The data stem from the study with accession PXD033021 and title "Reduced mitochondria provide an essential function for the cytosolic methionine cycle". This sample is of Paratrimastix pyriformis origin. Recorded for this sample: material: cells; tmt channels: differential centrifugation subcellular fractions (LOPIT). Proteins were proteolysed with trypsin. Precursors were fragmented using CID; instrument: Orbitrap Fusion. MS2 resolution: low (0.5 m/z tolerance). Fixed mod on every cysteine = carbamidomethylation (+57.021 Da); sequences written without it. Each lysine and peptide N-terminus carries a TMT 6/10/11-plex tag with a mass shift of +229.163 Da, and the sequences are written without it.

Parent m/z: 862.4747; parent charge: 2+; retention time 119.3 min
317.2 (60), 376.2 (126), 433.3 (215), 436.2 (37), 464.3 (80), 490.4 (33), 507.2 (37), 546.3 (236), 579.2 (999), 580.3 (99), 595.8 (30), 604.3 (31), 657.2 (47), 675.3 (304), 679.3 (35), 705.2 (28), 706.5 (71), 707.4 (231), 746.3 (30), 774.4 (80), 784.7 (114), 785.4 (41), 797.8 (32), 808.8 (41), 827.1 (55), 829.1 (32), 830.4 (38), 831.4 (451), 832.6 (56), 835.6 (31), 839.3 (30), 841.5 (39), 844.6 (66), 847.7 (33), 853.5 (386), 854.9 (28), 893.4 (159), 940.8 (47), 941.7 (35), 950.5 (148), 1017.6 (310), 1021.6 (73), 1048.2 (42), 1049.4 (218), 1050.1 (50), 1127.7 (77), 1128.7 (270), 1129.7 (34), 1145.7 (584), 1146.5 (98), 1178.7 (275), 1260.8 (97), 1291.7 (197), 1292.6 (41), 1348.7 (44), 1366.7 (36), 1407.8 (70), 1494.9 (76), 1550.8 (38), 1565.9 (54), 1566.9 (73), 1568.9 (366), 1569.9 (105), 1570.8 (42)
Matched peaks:
376.2  y1
433.3  y2
546.3  y3
675.3  y4
774.4  y5
831.4  y6
1017.6  y7
1145.7  y8
1260.8  y9
1407.8  y10
317.2  b1
464.3  b2
579.2  b3
707.4  b4
893.4  b5
950.5  b6
1049.4  b7
1178.7  b8
1291.7  b9
1348.7  b10
1127.7  y8-H2O
1128.7  y8-NH3
436.2  a2
679.3  a4
1021.6  a7
853.5  parent-H2O++
580.3  b3 isotope
832.6  y6 isotope
1129.7  y8-NH3 isotope
1146.5  y8 isotope
1292.6  b9 isotope
Interpretation: SFDQWGVELGK, 0.99
Mods: only the fixed ones
Intensity explained: 77%
Protein's organism: Paratrimastix pyriformis
Order not fixed by the main ion series: none